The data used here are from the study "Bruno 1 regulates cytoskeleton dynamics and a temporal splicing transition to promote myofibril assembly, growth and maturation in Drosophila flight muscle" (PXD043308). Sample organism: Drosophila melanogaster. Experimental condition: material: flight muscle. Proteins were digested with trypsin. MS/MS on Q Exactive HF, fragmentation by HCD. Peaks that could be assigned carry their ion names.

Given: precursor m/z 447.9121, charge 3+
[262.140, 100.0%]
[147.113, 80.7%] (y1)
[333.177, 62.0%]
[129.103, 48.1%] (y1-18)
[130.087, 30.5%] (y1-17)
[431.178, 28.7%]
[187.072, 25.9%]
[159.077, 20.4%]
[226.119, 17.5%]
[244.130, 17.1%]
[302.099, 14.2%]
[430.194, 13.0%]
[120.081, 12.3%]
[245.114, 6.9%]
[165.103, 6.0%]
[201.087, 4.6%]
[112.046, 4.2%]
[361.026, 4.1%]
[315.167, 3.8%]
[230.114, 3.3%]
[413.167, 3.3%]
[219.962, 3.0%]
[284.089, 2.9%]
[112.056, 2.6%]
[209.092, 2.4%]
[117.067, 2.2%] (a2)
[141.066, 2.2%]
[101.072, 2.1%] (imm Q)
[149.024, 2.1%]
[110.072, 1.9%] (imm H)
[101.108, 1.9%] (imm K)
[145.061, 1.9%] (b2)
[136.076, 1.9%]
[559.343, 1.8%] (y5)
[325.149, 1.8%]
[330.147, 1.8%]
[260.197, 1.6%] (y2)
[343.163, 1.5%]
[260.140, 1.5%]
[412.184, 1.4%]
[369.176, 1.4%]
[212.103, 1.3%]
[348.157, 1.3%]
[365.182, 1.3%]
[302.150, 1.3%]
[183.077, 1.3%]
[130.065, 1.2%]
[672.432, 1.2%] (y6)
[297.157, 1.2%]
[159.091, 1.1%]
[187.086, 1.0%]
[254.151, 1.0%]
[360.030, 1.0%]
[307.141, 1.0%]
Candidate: SGQM(+15.99)LHIDALIK (prob. 0.90)
Modified residues: oxidation on M4; Formula: C58H100N16O18S; Matched intensity: 31%; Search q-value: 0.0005; Protein: Bent, isoform F (bt, D1YSG0); Residues the ladder does not order: S1-G2, Q3-H6, D8-L10